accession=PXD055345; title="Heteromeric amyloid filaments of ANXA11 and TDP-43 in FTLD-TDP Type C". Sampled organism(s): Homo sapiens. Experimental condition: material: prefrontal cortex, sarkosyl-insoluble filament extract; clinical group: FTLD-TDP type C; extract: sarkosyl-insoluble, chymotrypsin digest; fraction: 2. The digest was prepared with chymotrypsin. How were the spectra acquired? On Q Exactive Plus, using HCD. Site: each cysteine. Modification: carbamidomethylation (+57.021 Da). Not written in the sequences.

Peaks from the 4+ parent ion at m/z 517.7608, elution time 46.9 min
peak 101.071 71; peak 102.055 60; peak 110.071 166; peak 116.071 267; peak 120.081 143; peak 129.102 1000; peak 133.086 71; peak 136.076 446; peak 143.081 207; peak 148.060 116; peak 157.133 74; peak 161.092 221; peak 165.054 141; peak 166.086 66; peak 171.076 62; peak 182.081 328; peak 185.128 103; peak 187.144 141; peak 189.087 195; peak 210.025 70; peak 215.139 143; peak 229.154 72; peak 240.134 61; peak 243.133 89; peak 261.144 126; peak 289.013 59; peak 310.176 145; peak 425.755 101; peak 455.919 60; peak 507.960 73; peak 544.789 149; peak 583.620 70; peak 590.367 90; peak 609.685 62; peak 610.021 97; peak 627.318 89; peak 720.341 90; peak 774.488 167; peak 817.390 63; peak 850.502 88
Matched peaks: {"182.081": "y1+ +Y", "310.176": "y2+ +K", "544.789": "y10++", "627.318": "y16+++", "189.087": "b2+ +ST", "817.390": "b7+", "171.076": "b2-H2O+", "161.092": "a2+", "102.055": "immonium E", "110.071": "immonium H", "136.076": "immonium Y"}
Top candidate: STLEEKEYPGAHTTTIKY
Probability: 90%
PTMs: none | Formula: C92H142N22O32 | Share of listed intensity explained: 33% | Bond coverage: 5 of 17 | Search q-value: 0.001 | Source protein: Glutamate receptor 2 (GRIA2, P42262) | Location: 278-295 | Precursor neutral mass: 2067.014 Da